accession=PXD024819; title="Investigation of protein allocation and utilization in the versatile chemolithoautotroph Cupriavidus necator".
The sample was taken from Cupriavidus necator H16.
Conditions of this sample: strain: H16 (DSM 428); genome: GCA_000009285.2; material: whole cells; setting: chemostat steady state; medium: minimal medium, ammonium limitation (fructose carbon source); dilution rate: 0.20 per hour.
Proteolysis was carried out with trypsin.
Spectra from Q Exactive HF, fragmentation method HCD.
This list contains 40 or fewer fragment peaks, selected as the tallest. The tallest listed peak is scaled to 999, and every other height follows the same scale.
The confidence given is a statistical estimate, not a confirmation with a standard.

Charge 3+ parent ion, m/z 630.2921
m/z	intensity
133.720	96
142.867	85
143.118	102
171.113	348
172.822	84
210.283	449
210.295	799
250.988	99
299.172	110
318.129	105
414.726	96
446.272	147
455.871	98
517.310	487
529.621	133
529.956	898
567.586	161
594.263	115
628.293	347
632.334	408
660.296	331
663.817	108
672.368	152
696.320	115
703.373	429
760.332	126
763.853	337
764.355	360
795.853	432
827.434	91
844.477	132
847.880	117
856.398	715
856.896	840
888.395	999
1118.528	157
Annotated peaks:
| m/z | ion |
|---|---|
| 143.118 | a2 |
| 171.113 | b2 |
| 299.172 | b3 |
| 446.272 | y4 |
| 517.310 | y5 |
| 628.293 | y13-CH4SO²⁺ |
| 632.334 | y6 |
| 660.296 | y13²⁺ |
| 703.373 | y7 |
| 760.332 | y15²⁺ |
| 763.853 | y16-CH4SO²⁺ |
| 764.355 | y16-CH4SO²⁺ iso1 |
| 795.853 | y16²⁺ |
| 856.398 | y18-CH4SO²⁺ |
| 856.896 | y18-CH4SO²⁺ iso1 |
| 888.395 | y18²⁺ |
| 1118.528 | y12-CH4SO |
Hits:
- IGQAEAHGM[+15.9949]AGM[+15.9949]ADATLGR (confident)
Mass error: -1.2 ppm | Explained intensity: 63% | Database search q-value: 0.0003 | Observed mass: 1887.854 Da | Order not fixed by the main ion series: E5-A6, H7-M12, T16-R19